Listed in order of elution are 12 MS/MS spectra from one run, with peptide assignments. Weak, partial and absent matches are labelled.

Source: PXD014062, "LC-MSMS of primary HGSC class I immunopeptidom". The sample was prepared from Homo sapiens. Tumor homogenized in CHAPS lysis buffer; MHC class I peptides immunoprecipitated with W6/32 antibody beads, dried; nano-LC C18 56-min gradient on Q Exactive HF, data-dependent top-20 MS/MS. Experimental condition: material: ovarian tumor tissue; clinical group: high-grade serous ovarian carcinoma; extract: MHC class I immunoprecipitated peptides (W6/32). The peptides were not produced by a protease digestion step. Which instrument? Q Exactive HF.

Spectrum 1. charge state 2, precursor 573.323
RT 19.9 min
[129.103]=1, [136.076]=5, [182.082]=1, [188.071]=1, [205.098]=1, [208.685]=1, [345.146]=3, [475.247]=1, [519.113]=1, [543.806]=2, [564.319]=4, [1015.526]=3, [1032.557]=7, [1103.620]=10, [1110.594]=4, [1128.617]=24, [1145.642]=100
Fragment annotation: none
Interpretation: unknown
Neutral mass: 1144.631 Da

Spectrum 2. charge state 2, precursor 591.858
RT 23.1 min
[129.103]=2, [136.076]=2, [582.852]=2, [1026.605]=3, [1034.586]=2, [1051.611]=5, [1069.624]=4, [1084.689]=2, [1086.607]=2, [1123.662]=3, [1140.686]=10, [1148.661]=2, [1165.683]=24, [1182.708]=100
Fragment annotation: 1026.605 = y8; 1051.611 = b8; 1034.586 = b8-NH3; 582.852 = parent-H2O++; 1182.708 = parent
Interpretation: RPRREEVKL
P(correct): 90%
Other possibilities: none found
Calculated monoisotopic mass: 1181.6993 Da
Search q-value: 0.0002
Source protein: Delta(14)-sterol reductase LBR (LBR, Q14739)
Species: Homo sapiens
Neutral mass: 1181.701 Da

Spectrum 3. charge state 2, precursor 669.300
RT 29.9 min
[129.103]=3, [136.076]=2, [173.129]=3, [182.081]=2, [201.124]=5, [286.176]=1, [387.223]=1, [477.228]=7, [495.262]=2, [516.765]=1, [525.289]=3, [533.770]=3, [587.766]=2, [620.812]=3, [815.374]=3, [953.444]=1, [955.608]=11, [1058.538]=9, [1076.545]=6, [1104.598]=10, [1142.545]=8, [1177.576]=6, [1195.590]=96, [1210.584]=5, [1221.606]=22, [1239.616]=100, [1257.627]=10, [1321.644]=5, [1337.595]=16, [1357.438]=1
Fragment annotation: none
Interpretation: none found
Neutral mass: 1336.585 Da

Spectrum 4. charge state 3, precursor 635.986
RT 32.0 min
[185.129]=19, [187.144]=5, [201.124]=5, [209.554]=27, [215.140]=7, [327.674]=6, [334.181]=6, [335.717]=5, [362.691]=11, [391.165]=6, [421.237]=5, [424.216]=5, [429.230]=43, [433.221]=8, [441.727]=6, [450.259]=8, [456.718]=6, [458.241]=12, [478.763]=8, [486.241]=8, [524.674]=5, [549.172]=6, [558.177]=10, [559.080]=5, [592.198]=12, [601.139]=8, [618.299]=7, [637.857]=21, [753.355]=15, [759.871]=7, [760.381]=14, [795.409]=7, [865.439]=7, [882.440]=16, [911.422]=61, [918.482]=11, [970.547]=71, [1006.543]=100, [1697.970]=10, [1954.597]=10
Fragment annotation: 753.355 = y6; 911.422 = y8 +GT; 334.181 = b7++; 362.691 = b8++ +G; 795.409 = b9 +A; 882.440 = b10 +S; 441.727 = b10++
Interpretation: APRSTGPGASLGTGYDRKD
P(correct): 90%
Other possibilities: none found
Calculated monoisotopic mass: 1904.9341 Da
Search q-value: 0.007
Source protein: Claudin-3 (CLDN3, O15551)
Species: Homo sapiens
Neutral mass: 1904.936 Da

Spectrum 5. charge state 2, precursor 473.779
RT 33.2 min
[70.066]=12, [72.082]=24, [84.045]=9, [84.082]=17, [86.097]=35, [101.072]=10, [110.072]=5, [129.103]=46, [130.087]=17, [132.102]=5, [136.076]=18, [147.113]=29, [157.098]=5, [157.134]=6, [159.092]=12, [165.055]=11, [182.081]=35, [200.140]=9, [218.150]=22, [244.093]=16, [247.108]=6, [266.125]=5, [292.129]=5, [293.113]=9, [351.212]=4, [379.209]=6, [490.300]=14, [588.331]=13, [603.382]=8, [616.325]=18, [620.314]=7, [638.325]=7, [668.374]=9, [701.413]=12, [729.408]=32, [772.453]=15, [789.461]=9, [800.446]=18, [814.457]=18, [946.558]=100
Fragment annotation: none
Interpretation: none found
Neutral mass: 945.543 Da

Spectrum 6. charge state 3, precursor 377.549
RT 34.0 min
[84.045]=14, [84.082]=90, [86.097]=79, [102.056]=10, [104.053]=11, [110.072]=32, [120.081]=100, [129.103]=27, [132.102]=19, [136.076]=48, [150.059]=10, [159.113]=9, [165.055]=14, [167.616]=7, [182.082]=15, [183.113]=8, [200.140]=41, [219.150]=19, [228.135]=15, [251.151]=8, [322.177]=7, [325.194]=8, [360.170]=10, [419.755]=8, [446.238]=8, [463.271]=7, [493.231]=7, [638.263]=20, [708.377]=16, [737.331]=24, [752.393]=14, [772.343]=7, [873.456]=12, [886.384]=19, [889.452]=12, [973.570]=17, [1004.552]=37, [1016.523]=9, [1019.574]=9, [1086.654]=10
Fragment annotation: 182.082 = y1 +Y; 752.393 = y6; 889.452 = y7 +H; 84.045 = immonium E-H2O; 84.082 = immonium K-NH3; 86.097 = immonium L/I; 102.056 = immonium E; 110.072 = immonium H; 136.076 = immonium Y
Interpretation: KLHALRTEY
P(correct): 90%
Other possibilities: none found
Calculated monoisotopic mass: 1129.6244 Da
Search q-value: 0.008
Source protein: HAUS augmin-like complex subunit 7 (HAUS7, Q99871)
Species: Homo sapiens
Neutral mass: 1129.625 Da

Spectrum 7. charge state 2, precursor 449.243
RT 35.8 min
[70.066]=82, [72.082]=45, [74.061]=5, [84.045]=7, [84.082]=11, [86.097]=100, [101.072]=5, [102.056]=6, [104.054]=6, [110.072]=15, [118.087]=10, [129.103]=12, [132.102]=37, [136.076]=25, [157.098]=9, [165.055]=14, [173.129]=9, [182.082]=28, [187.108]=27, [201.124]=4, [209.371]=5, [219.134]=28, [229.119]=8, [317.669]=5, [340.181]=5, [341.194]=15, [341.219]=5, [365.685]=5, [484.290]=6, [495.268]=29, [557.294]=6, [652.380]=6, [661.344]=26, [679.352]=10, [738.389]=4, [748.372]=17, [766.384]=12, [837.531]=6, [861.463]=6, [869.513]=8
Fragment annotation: 132.102 = y1 +L; 219.134 = y2 +S; 557.294 = y6; 341.194 = b3 +SPR; 495.268 = b5 +PG; 679.352 = b7 +PS; 340.181 = b7++; 766.384 = b8 +S; 201.124 = y2-H2O; 661.344 = b7-H2O; 748.372 = b8-H2O; 157.098 = a2; 738.389 = a8; 70.066 = immonium P; 86.097 = immonium L/I
Interpretation: SPRPGPSSL
P(correct): 99%
Other possibilities: none found
Calculated monoisotopic mass: 896.4716 Da
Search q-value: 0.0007
Source protein: 3'-5' exoribonuclease HELZ2 (HELZ2, Q9BYK8)
Species: Homo sapiens
Neutral mass: 896.471 Da

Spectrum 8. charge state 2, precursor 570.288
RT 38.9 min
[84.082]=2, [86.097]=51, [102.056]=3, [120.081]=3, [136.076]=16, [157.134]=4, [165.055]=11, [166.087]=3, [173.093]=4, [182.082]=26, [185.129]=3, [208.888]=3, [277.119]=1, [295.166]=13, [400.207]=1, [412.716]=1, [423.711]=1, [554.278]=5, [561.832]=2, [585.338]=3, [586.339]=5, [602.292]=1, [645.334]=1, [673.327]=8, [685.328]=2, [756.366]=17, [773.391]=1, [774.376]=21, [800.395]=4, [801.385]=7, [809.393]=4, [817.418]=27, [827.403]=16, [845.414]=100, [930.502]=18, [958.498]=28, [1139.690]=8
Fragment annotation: 182.082 = y1 +Y; 295.166 = y2 +L; 673.327 = b6; 774.376 = b7 +T; 845.414 = b8 +A; 958.498 = b9 +L; 756.366 = b7-H2O; 827.403 = b8-H2O; 645.334 = a6; 817.418 = a8; 930.502 = a9; 157.134 = internal AL-CO; 173.093 = internal TA; 185.129 = internal AL; 86.097 = immonium L/I; 102.056 = immonium E; 136.076 = immonium Y
Interpretation: AQRSTETALY
P(correct): 90%
Other possibilities: none found
Calculated monoisotopic mass: 1138.5619 Da
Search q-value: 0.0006
Source protein: Peptidyl-prolyl cis-trans isomerase FKBP8 (FKBP8, Q14318)
Species: Homo sapiens
Neutral mass: 1138.561 Da

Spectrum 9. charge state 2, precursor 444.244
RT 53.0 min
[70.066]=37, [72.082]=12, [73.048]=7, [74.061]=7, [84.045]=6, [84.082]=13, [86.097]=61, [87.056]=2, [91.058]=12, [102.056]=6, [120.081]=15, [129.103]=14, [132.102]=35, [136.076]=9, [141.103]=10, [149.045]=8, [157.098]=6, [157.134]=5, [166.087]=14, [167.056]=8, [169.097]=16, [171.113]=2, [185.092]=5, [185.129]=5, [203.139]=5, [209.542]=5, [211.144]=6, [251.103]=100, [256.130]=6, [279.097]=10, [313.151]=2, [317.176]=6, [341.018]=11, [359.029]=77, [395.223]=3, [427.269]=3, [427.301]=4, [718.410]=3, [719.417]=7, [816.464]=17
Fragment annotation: none
Interpretation: no reliable match
Neutral mass: 886.473 Da

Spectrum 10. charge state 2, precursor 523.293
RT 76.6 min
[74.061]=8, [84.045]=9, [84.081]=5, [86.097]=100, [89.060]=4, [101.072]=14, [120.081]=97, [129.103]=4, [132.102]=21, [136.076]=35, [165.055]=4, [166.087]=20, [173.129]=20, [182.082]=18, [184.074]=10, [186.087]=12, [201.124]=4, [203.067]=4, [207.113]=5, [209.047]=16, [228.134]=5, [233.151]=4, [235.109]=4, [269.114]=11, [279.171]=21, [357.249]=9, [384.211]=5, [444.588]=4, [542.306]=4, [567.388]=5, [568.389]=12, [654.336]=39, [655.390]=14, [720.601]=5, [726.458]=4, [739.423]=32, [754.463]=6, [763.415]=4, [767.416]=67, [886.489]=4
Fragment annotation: none
Interpretation: not identified
Neutral mass: 1044.571 Da

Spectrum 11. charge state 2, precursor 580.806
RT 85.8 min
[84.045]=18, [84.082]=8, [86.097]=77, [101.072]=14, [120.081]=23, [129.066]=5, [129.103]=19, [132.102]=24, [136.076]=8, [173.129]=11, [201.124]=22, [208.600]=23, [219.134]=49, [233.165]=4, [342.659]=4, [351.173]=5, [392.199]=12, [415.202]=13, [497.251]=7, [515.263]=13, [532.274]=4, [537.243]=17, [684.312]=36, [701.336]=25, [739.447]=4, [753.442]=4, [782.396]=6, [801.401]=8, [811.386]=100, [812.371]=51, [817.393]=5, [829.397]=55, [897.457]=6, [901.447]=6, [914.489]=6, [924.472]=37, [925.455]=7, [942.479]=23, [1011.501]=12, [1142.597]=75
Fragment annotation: 132.102 = y1 +L; 219.134 = y2 +S; 497.251 = b4; 701.336 = b6 +GF; 351.173 = b6++; 829.397 = b7 +Q; 415.202 = b7++; 942.479 = b8 +L; 515.263 = b9++ +S; 201.124 = y2-H2O; 537.243 = b5-NH3; 684.312 = b6-NH3; 342.659 = b6-NH3++; 811.386 = b7-H2O; 812.371 = b7-NH3; 924.472 = b8-H2O; 925.455 = b8-NH3; 1011.501 = b9-H2O; 101.072 = a1; 801.401 = a7; 914.489 = a8; 84.045 = immonium Q-NH3; 86.097 = immonium L/I; 120.081 = immonium F
Interpretation: QPRDGFQLSL
P(correct): 90%
Other possibilities: none found
Calculated monoisotopic mass: 1159.5986 Da
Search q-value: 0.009
Source protein: Plasma serine protease inhibitor (SERPINA5, P05154)
Species: Homo sapiens
Neutral mass: 1159.597 Da

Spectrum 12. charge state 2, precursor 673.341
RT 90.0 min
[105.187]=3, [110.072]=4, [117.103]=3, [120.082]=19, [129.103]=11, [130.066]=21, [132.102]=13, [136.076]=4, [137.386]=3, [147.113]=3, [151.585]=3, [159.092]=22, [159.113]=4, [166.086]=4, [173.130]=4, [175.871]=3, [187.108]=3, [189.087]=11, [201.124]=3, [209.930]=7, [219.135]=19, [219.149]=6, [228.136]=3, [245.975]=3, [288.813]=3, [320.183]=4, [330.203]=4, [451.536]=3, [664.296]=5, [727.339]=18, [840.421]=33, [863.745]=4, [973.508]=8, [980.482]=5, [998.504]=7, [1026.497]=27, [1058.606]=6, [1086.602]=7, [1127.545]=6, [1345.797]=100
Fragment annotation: 132.102 = y1 +L; 219.135 = y2 +S; 320.183 = y3 +T; 727.339 = b6; 840.421 = b7 +L; 1026.497 = b8 +W; 1127.545 = b9 +T; 201.124 = y2-H2O; 998.504 = a8; 159.092 = immonium W
Interpretation: TPRENELWTSL
P(correct): 95%
Other possibilities: none found
Calculated monoisotopic mass: 1344.6674 Da
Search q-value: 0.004
Source protein: Epidermal growth factor receptor kinase substrate 8-like protein 1 (EPS8L1, Q8TE68)
Species: Homo sapiens
Neutral mass: 1344.667 Da